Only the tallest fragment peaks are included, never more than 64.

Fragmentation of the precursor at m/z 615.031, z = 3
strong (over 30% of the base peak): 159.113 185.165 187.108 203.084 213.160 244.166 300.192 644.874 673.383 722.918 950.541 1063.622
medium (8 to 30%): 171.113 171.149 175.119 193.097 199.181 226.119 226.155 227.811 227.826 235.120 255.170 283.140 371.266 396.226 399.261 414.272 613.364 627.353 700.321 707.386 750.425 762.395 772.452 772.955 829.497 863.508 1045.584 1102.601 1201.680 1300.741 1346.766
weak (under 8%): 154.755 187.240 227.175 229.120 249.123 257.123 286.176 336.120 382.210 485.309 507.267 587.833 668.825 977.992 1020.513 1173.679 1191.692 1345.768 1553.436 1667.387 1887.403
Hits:
1. SVIVVGPQLSLHQAGLPK - almost certain
Elemental formula: C84H143N23O23 | Matched intensity: 68% | Residues the ladder does not order: S1-V2, G15-L16, P17-K18
Ions assigned: a2 at 159.113 | y2 at 244.166 | y13^2 at 673.383 | b3 at 300.192 | b2 at 187.108 | y12^2 at 644.874 | y9 at 950.541 | y14^2 at 722.918 | internal-VI at 213.160 | internal-VI-CO at 185.165 | y10 at 1063.622 | y7 at 750.425 | internal-GPQ at 283.140 | b4 at 399.261 | y2-H2O at 226.155 | internal-PQ at 226.119 | internal-GPQL at 396.226 | y8 at 863.508 | y4 at 414.272 | y6 at 613.364 | internal-GL at 171.113 | a4 at 371.266 | y15^2 at 772.452 | y11-H2O at 1173.679 | y13 at 1345.768 | internal-VGPQ at 382.210 | y11 at 1191.692 | y5 at 485.309 | y11-NH3^2 at 587.833 | internal-QAG at 257.123

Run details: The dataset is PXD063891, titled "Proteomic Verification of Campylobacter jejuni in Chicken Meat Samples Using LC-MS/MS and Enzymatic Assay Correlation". Colonies lysed in urea or SDS loading buffer with heat, short SDS-PAGE stacking into one band, in-gel trypsin digestion, desalting; nanoLC C18 20-min gradient, Orbitrap Exploris 240 positive mode DDA. Sample conditions: material: bacterial colonies isolated from retail chicken meat; medium: selective agar, microaerobic, 37 °C; extract: whole-cell lysate, in-gel trypsin digest. Peptides were generated by digestion with trypsin. MS used: Orbitrap Exploris 240.